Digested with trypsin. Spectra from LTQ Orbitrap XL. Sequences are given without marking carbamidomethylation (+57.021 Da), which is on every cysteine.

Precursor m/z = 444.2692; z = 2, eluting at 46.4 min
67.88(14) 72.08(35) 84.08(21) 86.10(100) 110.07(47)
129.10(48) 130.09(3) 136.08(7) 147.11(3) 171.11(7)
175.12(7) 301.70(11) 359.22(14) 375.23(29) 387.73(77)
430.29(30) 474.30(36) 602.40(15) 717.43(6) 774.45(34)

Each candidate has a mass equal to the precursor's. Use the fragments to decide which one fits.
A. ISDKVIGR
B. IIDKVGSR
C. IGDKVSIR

Option C. Per candidate, the matched b and y ions number 3 for A, 3 for B and 10 for C.

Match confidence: very high, 99%
Fragment annotation:
immonium L/I	86.10
y7^2	387.73
y4	474.30
immonium V	72.08
y7	774.45
y3	375.23
immonium K-NH3	84.08
y5	602.40
y6^2	359.22
y5^2	301.70
y1	175.12
b2	171.11
y6	717.43